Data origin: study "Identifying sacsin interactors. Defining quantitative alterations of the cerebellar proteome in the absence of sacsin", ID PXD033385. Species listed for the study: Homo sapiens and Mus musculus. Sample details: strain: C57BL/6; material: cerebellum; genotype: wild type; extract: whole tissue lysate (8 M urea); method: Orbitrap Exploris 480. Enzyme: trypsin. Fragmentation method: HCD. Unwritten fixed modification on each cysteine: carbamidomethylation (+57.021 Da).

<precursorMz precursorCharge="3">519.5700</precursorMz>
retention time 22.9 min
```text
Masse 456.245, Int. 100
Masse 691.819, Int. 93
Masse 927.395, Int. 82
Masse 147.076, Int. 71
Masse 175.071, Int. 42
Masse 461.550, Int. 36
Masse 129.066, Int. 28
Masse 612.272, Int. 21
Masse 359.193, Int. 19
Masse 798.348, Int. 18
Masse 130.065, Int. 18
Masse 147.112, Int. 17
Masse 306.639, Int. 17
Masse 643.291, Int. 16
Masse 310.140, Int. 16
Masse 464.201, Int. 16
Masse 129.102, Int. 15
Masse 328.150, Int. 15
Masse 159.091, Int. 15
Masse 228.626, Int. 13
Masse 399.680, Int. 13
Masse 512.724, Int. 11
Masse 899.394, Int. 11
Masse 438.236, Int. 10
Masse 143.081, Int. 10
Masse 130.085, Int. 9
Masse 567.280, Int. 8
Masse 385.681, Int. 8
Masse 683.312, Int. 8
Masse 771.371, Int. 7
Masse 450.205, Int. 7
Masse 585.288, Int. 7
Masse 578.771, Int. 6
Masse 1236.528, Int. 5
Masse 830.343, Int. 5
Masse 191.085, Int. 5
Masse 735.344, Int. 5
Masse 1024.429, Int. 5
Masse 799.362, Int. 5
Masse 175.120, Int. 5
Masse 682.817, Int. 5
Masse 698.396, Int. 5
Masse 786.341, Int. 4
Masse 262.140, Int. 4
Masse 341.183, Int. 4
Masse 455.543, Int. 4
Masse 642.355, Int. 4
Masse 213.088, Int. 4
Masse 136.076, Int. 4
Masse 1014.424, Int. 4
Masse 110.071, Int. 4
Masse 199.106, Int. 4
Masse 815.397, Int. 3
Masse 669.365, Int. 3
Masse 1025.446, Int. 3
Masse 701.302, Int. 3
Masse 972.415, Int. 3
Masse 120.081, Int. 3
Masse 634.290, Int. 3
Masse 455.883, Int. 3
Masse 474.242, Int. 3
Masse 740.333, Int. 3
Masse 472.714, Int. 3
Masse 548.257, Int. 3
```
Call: SSPERNDWEPPDK
Match confidence: high, 99%
Calculated mass: 1555.6903 Da
Matched intensity: 64%
Source protein: Sorbin and SH3 domain containing 1 (Sorbs1, A0A286YCI8)
Protein positions: 298-310
Ions assigned:
```text
Masse 456.245, Int. 100 <y4>
Masse 691.819, Int. 93 <y11^2>
Masse 927.395, Int. 82 <n/a>
Masse 147.076, Int. 71 <a2>
Masse 175.071, Int. 42 <b2>
Masse 461.550, Int. 36 <y11^3>
Masse 129.066, Int. 28 <n/a>
Masse 612.272, Int. 21 <PERND internal>
Masse 359.193, Int. 19 <y3>
Masse 798.348, Int. 18 <PERNDW internal>
Masse 130.065, Int. 18 <n/a>
Masse 147.112, Int. 17 <y1>
Masse 306.639, Int. 17 <n/a>
Masse 643.291, Int. 16 <y10^2>
Masse 310.140, Int. 16 <PPD internal>
Masse 464.201, Int. 16 <n/a>
Masse 129.102, Int. 15 <y1-H2O>
Masse 328.150, Int. 15 <n/a>
Masse 159.091, Int. 15 <imm(W)>
Masse 228.626, Int. 13 <y4^2>
Masse 399.680, Int. 13 <n/a>
Masse 512.724, Int. 11 <n/a>
Masse 899.394, Int. 11 <n/a>
Masse 438.236, Int. 10 <y4-H2O>
Masse 143.081, Int. 10 <n/a>
Masse 130.085, Int. 9 <y1-NH3>
Masse 567.280, Int. 8 <y5-H2O>
Masse 385.681, Int. 8 <n/a>
Masse 683.312, Int. 8 <y11-NH3^2>
Masse 771.371, Int. 7 <y6>
Masse 450.205, Int. 7 <n/a>
Masse 585.288, Int. 7 <y5>
Masse 578.771, Int. 6 <y9^2>
Masse 1236.528, Int. 5 <n/a>
Masse 830.343, Int. 5 <n/a>
Masse 191.085, Int. 5 <n/a>
Masse 735.344, Int. 5 <y12^2>
Masse 1024.429, Int. 5 <n/a>
Masse 799.362, Int. 5 <n/a>
Masse 175.120, Int. 5 <n/a>
Masse 682.817, Int. 5 <y11-H2O^2>
Masse 698.396, Int. 5 <n/a>
Masse 786.341, Int. 4 <b7>
Masse 262.140, Int. 4 <y2>
Masse 341.183, Int. 4 <y3-H2O>
Masse 455.543, Int. 4 <n/a>
Masse 642.355, Int. 4 <n/a>
Masse 213.088, Int. 4 <PD internal>
Masse 136.076, Int. 4 <n/a>
Masse 1014.424, Int. 4 <n/a>
Masse 110.071, Int. 4 <n/a>
Masse 199.106, Int. 4 <n/a>
Masse 815.397, Int. 3 <n/a>
Masse 669.365, Int. 3 <n/a>
Masse 1025.446, Int. 3 <n/a>
Masse 701.302, Int. 3 <n/a>
Masse 972.415, Int. 3 <b8>
Masse 120.081, Int. 3 <n/a>
Masse 634.290, Int. 3 <y10-H2O^2>
Masse 455.883, Int. 3 <n/a>
Masse 474.242, Int. 3 <n/a>
Masse 740.333, Int. 3 <n/a>
Masse 472.714, Int. 3 <n/a>
Masse 548.257, Int. 3 <n/a>
```